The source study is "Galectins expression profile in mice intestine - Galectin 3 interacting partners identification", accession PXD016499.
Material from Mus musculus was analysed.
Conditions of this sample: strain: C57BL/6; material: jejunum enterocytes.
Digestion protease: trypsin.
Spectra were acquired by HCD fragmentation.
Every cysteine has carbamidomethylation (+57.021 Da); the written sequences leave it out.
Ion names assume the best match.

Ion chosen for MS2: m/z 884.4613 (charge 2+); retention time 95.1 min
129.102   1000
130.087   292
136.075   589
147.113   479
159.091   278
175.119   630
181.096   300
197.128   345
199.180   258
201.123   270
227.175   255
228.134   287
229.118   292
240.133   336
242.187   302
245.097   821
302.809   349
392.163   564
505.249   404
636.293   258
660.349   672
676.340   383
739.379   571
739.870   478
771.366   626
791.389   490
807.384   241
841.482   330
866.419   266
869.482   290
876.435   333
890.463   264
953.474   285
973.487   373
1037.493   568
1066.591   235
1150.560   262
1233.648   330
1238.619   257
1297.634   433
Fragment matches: 175.119 (y1), 199.180 (a2), 227.175 (b2), 392.163 (internal-PM(ox)F), 505.249 (internal-LPM(ox)F), 660.349 (y6), 771.366 (y13 2+), 791.389 (y7), 890.463 (y8), 1037.493 (y9), 1233.648 (y11-CH4SO), 1297.634 (y11)
Proposed sequence: LLPM(ox)FLM(ox)VMPGMISR
Match confidence: highly likely, 90%
Precursor mass error: +7.1 ppm | Cleavages seen: 7 of 14 | Order taken from the database: P3-M4, F5-L6, P10-S14